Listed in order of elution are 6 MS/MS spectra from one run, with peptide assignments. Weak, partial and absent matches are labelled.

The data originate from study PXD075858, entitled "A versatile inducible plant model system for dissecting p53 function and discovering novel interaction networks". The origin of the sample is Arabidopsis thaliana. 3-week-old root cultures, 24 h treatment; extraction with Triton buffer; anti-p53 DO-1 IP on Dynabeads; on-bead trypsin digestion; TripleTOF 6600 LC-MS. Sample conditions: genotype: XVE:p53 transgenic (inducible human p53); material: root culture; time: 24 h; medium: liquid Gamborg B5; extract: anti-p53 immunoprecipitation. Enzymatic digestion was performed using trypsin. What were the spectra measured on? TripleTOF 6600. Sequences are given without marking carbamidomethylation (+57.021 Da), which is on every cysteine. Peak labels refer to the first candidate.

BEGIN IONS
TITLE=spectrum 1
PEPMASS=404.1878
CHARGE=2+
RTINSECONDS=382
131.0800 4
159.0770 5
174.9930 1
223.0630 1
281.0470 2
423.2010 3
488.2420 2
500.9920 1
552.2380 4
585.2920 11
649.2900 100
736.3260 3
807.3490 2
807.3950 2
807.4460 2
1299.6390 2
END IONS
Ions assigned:
423.2010 → y3+ +TM(ox)R
552.2380 → y4+ +E
649.2900 → y5+ +P
736.3260 → y6+ +S
159.0770 → b2+ +AS
488.2420 → y4-CH4SO+
585.2920 → y5-CH4SO+
131.0800 → a2+
Assignment: ASPETM(ox)R, good, 95%
Precursor mass error: +2.2 ppm
Observed mass: 806.361 Da

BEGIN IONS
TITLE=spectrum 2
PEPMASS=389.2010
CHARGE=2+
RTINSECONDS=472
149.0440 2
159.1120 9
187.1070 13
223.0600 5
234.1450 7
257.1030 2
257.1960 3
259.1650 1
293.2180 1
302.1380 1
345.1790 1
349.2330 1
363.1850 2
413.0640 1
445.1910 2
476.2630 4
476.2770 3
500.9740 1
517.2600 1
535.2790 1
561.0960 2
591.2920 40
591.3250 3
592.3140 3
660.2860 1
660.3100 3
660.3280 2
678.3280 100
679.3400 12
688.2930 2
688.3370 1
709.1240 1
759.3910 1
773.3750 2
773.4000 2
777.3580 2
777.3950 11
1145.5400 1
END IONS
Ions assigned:
234.1450 → y2+ +SK
363.1850 → y3+ +E
476.2770 → y4+ +L
591.2920 → y5+ +D
678.3280 → y6+ +S
187.1070 → b2+ +VS
302.1380 → b3+ +D
345.1790 → y3-H2O+
660.3280 → y6-H2O+
159.1120 → a2+
777.3950 → precursor+
445.1910 → int(SDLE)
Assignment: VSDLESK, firm, 99%
Precursor mass error: -5.3 ppm
Observed mass: 776.387 Da

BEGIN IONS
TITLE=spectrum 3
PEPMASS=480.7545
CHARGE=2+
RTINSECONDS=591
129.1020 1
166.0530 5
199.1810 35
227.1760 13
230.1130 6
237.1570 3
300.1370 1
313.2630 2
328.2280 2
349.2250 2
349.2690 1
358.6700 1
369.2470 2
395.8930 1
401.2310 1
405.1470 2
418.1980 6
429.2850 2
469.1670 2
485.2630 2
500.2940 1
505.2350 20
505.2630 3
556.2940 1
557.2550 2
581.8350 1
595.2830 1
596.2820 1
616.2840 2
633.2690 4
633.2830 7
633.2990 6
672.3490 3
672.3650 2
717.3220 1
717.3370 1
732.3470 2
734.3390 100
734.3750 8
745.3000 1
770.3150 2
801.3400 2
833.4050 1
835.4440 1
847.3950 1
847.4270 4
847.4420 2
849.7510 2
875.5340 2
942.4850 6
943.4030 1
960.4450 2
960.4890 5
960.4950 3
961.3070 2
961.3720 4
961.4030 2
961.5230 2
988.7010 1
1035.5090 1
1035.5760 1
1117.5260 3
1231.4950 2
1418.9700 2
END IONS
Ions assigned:
418.1980 → y4+
505.2350 → y5+ +S
633.2990 → y6+ +Q
734.3390 → y7+ +T
847.4270 → y8+ +I
227.1760 → b2+ +LI
328.2280 → b3+ +T
717.3220 → y7-NH3+
358.6700 → y7-H2O++
199.1810 → a2+
230.1130 → int(TQ)
Assignment: LITQSGADR, firm, 99%
Precursor mass error: -9.5 ppm
Observed mass: 959.494 Da

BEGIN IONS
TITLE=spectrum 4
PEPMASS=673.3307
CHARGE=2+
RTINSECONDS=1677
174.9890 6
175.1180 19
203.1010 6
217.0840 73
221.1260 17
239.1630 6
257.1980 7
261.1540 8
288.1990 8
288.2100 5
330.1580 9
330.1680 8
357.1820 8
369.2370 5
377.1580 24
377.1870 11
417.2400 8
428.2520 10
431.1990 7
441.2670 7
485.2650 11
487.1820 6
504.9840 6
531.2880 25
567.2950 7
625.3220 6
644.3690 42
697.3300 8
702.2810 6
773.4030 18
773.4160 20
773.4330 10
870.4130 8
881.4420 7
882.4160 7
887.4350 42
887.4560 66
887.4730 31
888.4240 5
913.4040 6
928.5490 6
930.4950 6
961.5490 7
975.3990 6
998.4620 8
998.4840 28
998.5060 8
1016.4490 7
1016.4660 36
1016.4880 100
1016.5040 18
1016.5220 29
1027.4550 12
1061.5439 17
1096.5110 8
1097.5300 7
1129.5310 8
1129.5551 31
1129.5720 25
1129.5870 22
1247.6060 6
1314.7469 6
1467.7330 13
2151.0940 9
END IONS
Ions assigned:
175.1180 → y1+ +R
288.1990 → y2+ +L
417.2400 → y3+ +E
531.2880 → y4+ +N
644.3690 → y5+ +L
773.4160 → y6+ +E
887.4560 → y7+ +N
1016.5040 → y8+ +E
1129.5870 → y9+ +I
217.0840 → b2+ +SE
330.1680 → b3+ +I
702.2810 → b6+ +ENE
998.4840 → y8-H2O+
Assignment: SEIENELNELR, firm, 99%
Precursor mass error: -3.9 ppm
Observed mass: 1344.647 Da

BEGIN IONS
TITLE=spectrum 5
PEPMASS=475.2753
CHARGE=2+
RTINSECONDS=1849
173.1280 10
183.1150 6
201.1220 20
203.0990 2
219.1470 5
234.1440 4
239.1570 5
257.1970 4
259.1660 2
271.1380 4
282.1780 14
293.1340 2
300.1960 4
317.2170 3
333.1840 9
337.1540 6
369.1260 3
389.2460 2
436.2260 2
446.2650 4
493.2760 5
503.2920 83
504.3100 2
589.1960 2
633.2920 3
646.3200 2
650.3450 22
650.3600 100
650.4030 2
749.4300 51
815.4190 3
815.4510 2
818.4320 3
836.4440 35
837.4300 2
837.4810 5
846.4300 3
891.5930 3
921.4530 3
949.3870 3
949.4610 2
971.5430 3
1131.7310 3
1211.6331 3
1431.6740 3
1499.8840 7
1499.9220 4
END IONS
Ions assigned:
203.0990 → y2+ +PS
650.3600 → y6+
749.4300 → y7+ +V
201.1220 → b2+ +SI
300.1960 → b3+ +V
650.4030 → b6+ +PRP
183.1150 → b2-H2O+
282.1780 → b3-H2O+
173.1280 → a2+
Assignment: SIVPRPPPS, tentative, 60%
Observed mass: 948.536 Da

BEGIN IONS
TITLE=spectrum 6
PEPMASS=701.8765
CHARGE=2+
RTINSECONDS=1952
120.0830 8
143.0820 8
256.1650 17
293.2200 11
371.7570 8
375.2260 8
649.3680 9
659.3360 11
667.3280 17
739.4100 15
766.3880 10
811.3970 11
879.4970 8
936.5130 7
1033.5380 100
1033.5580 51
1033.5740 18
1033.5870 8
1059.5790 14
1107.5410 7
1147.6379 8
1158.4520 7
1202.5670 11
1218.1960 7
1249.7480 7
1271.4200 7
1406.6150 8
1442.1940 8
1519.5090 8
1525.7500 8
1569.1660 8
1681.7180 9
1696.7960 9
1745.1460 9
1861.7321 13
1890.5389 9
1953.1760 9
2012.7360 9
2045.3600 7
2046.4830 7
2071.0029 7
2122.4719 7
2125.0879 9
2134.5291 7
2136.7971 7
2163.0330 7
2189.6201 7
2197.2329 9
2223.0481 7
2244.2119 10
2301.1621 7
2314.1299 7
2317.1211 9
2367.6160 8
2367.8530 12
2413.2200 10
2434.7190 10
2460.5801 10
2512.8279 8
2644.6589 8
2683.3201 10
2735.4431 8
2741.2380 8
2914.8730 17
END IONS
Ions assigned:
375.2260 → y3+ +LDK
667.3280 → y5+ +YE
766.3880 → y6+ +V
879.4970 → y7+ +L
936.5130 → y8+ +G
1033.5580 → y9+ +P
143.0820 → b2+ +AA
256.1650 → b3+ +L
Assignment: AALNPGLVYELDK, firm, 99%
Precursor mass error: -8.5 ppm
Observed mass: 1401.738 Da